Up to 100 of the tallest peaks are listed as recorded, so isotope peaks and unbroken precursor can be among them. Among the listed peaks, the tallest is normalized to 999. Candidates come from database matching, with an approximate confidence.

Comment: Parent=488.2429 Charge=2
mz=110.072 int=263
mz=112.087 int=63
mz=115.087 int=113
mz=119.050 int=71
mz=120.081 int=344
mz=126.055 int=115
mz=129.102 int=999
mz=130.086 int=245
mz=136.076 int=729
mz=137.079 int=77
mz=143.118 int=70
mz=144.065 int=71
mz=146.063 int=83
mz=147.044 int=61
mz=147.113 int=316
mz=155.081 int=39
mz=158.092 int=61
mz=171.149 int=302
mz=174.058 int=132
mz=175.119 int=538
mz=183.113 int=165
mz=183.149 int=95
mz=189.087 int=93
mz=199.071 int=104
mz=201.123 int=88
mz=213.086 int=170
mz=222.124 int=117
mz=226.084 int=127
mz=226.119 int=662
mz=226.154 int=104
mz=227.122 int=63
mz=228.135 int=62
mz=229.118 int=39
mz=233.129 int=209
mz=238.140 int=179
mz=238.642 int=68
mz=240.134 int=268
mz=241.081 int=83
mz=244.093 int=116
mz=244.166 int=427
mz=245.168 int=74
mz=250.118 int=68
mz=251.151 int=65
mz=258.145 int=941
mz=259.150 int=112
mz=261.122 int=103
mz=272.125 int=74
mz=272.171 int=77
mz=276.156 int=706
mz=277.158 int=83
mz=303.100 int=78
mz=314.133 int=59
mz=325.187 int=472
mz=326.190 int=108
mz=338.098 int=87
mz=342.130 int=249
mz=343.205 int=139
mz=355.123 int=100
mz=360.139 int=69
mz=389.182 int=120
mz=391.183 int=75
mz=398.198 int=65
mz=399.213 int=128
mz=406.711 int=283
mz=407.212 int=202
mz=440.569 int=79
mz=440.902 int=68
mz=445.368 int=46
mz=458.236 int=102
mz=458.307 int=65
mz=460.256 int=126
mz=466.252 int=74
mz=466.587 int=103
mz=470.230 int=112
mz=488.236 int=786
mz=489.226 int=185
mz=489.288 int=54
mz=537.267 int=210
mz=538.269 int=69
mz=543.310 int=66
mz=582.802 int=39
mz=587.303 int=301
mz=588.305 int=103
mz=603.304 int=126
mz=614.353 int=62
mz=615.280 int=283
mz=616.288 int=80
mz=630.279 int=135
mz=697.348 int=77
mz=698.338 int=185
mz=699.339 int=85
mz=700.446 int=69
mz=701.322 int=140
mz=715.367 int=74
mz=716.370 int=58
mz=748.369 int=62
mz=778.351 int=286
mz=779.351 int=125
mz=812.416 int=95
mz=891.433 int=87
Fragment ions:
y(1): 147.113
y(2): 276.156
y(3): 391.183
y(5): 587.303
y(6): 715.367
y(7): 812.416
y(7)^2: 406.711
b(2): 261.122
b(3): 389.182
y(1)-H2O: 129.102
y(1)-NH3: 130.086
y(2)-H2O: 258.145
y(6)-H2O: 697.348
y(6)-NH3: 698.338
y(7)-NH3^2: 398.198
a(2): 233.129
PQV internal: 325.187
PDE internal: 342.130
PQVPD internal: 537.267
imm(Y): 136.076
imm(Y)+i: 137.079
y(2)-H2O+i: 259.150
y(2)+i: 277.158
PQV internal+i: 326.190
y(7)^2+i: 407.212
PQVPD internal+i: 538.269
y(5)+i: 588.305
y(6)-NH3+i: 699.339
y(6)+i: 716.370
Plausible peptides: {"YPQVPDEK": 0.98}
Calculated monoisotopic mass: 974.4709 Da | Matched intensity: 43% | Bond coverage: 6 of 7 | Measured neutral mass: 974.471 Da | Residues whose order the peaks leave open: V4-P5

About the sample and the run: The specimen is from Homo sapiens. Peptides were produced with trypsin as the protease. The fragmentation method was HCD.